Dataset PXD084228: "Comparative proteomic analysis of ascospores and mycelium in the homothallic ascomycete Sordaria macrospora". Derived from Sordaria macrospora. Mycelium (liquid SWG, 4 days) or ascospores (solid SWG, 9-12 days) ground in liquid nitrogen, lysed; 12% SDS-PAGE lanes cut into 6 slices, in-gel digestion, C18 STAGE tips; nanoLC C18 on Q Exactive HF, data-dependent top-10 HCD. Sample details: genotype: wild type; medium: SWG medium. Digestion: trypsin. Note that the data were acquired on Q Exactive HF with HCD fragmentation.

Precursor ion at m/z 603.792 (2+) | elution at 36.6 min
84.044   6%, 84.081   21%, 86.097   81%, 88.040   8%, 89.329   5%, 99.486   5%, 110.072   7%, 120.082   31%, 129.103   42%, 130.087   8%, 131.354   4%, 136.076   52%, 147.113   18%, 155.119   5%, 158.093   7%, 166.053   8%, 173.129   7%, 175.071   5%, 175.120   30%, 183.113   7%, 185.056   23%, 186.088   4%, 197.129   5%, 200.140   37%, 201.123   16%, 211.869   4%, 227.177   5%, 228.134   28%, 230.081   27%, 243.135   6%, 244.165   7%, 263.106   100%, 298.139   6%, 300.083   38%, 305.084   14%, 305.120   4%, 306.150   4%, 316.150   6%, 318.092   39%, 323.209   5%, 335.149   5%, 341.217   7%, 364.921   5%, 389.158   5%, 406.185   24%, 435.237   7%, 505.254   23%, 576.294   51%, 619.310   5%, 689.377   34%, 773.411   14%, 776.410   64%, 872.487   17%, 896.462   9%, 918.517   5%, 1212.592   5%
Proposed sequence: DSDLSLAVAC(cam)R
Estimated confidence: 99%
Mods: carbamidomethylation on C10
Elemental formula: C48H83N15O19S
Calculated mass: 1205.5710 Da
Matched intensity: 47%
Backbone bonds with an ion: 8 of 10
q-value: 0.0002
From protein: UBC core domain-containing protein (SMACR_04345, A0A8S9A0L8)
Residues: 18-28
Protein's organism: Sordaria macrospora
Order not shown by the fragments: D1-D3
Matched peaks:
84.044   6% ?, 84.081   21% ?, 86.097   81% imm(L/I), 88.040   8% a1, 89.329   5% ?, 99.486   5% ?, 110.072   7% ?, 120.082   31% ?, 129.103   42% ?, 130.087   8% ?, 131.354   4% ?, 136.076   52% ?, 147.113   18% ?, 155.119   5% ?, 158.093   7% y1-NH3, 166.053   8% ?, 173.129   7% internal LS-CO, 175.071   5% a2, 175.120   30% y1, 183.113   7% internal LS-H2O, 185.056   23% b2-H2O, 186.088   4% ?, 197.129   5% ?, 200.140   37% ?, 201.123   16% internal LS, 211.869   4% ?, 227.177   5% ?, 228.134   28% ?, 230.081   27% ?, 243.135   6% ?, 244.165   7% ?, 263.106   100% ?, 298.139   6% internal SDL-H2O, 300.083   38% b3-H2O, 305.084   14% ?, 305.120   4% ?, 306.150   4% ?, 316.150   6% internal SDL, 318.092   39% b3, 323.209   5% ?, 335.149   5% y2, 341.217   7% ?, 364.921   5% ?, 389.158   5% y3-NH3, 406.185   24% y3, 435.237   7% ?, 505.254   23% y4, 576.294   51% y5, 619.310   5% ?, 689.377   34% y6, 773.411   14% ?, 776.410   64% y7, 872.487   17% ?, 896.462   9% ?, 918.517   5% ?, 1212.592   5% ?